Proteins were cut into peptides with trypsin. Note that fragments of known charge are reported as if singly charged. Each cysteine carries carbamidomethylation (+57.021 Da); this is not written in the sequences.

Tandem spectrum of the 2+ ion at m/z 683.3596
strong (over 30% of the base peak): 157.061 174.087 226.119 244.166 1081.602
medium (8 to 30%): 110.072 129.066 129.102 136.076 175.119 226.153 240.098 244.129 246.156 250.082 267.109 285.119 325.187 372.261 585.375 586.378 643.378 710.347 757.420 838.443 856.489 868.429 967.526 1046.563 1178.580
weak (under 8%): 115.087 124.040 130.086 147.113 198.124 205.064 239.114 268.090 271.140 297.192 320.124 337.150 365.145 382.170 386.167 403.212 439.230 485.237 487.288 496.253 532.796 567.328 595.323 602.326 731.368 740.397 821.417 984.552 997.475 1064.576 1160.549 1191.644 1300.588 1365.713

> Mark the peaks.
129.07 (a1), 129.10 (y1-H2O), 130.09 (y1-NH3), 147.11 (y1), 157.06 (b1), 198.12 (int(QP-CO)), 226.12 (int(QP)), 226.15 (y2-H2O), 244.13 (int(DK)), 244.17 (y2), 267.11 (b2-H2O), 268.09 (b2-NH3), 271.14 (int(VNG)), 285.12 (b2), 325.19 (int(PQV)), 365.15 (b3-NH3), 372.26 (y3), 382.17 (b3), 386.17 (int(NGVD)), 439.23 (int(PQVN)), 487.29 (y4), 496.25 (int(PQVNG)), 532.80 (y10-NH3++), 595.32 (int(PQVNGV)), 643.38 (y6), 740.40 (y7-NH3), 757.42 (y7), 856.49 (y8), 967.53 (y9-NH3), 984.55 (y9), 1064.58 (y10-NH3), 1081.60 (y10), 1191.64 (y11-H2O), 1365.71 (precursor)

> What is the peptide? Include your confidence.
{"[+27.9949]-QQPQVNGVDKPK": "highly likely"}

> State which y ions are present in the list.
y1, y2, y3, y4, y6, y7, y8, y9 and y10.

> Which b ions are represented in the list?
b1, b2 and b3.

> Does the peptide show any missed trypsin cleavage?
Count: 0.